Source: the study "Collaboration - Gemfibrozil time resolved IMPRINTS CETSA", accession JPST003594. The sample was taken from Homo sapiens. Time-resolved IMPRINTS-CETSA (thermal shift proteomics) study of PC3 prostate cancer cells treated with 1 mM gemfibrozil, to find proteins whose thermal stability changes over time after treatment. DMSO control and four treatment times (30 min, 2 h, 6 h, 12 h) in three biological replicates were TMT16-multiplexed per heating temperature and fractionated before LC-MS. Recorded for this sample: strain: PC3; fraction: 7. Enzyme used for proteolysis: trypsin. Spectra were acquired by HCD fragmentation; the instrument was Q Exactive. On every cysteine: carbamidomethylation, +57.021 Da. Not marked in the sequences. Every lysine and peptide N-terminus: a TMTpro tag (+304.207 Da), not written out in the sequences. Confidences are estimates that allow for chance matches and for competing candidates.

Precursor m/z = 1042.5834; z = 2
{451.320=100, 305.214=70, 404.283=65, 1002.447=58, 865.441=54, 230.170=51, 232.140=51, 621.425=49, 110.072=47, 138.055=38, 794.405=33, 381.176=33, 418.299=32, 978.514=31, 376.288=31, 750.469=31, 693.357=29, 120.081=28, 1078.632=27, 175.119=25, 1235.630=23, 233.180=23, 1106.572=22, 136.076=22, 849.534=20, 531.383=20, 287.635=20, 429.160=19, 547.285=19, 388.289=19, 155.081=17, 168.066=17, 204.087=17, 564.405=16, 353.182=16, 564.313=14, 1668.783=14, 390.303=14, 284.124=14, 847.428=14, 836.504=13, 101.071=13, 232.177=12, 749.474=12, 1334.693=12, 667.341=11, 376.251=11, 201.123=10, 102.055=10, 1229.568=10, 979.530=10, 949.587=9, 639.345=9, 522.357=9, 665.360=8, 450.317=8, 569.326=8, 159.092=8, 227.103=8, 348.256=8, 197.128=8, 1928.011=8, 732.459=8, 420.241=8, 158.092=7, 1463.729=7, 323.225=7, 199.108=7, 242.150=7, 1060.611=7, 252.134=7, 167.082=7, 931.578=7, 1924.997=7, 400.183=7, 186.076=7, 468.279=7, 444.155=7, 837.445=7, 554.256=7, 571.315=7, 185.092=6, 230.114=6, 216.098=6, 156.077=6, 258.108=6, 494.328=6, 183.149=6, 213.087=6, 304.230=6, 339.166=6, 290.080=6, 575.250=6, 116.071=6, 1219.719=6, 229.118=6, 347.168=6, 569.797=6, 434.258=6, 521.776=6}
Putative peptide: VCETALQEVEGLK
Conf.: 99%
Molecular formula: C78[13C]14H156N18[15N]4O29S; Precursor mass error: +2.0 ppm; Bond coverage: 12 of 12; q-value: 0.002; Source protein: CD166 antigen (ALCAM, Q13740); Residues: 391-403; Termini: one end was not made by the enzyme
Marked peaks:
451.320 y1
564.405 y2
621.425 y3
750.469 y4
849.534 y5
1219.719 y8
404.283 b1
564.313 b2
693.357 b3
794.405 b4
865.441 b5
978.514 b6
1106.572 b7
1235.630 b8
1334.693 b9
1463.729 b10
732.459 y4-H2O
847.428 b5-H2O
376.288 a1
665.360 a3
837.445 a5
101.071 imm(Q)
102.055 imm(E)
305.214 tag ion